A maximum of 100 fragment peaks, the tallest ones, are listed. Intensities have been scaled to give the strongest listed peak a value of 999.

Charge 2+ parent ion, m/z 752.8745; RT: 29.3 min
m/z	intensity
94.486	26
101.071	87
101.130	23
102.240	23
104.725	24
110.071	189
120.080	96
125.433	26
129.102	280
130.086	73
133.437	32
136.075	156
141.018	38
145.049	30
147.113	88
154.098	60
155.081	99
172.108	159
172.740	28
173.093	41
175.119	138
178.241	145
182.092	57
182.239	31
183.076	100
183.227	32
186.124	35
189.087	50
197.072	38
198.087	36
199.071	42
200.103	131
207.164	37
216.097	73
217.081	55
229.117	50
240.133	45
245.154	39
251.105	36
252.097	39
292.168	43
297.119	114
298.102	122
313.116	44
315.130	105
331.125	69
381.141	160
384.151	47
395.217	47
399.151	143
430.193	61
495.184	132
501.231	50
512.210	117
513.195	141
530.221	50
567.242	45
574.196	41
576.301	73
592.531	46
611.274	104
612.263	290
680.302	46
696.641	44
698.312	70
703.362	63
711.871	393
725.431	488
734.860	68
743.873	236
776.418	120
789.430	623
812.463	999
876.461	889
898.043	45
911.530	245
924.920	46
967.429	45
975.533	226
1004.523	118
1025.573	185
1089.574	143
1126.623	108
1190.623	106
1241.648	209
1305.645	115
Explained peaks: 175.119 y1; 789.430 y7; 395.217 y7^2; 876.461 y8; 975.533 y9; 1089.574 y10; 1190.623 y11; 1305.645 y12; 200.103 b2; 315.130 b3; 530.221 b5; 725.431 y7-64; 812.463 y8-64; 911.530 y9-64; 1025.573 y10-64; 1126.623 y11-64; 1241.648 y12-64; 182.092 b2-18; 183.076 b2-17; 297.119 b3-18; 298.102 b3-17; 399.151 b4-17; 512.210 b5-18; 513.195 b5-17; 611.274 b6-18; 612.263 b6-17; 698.312 b7-18; 101.071 a1; 172.108 a2; 743.873 parent-18^2; 189.087 internal DT-28; 198.087 internal TN-18; 199.071 internal DT-18; 216.097 internal TN; 217.081 internal DT; 313.116 internal DTN-18; 331.125 internal DTN; 430.193 internal DTNV
Interpretation: QADTNVSPASM[Oxidation]VIR
Match confidence: almost certain, 99%
Other candidates: none
Chemical formula: C61H105N19O23S
Precursor error: -0.5 ppm
Cleavages seen: 7 of 13
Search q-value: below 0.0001
Measured neutral mass: 1503.734 Da

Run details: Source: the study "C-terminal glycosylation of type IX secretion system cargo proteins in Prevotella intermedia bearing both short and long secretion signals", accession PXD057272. The sample derives from Prevotella intermedia ATCC 25611 = DSM 20706. Sample conditions: strain: ATCC 25611; medium: brain-heart infusion and tryptic soy broth with hemin, vitamin K and cysteine; time: 24 h growth. Protein cleavage by trypsin. Run on Orbitrap Fusion Lumos.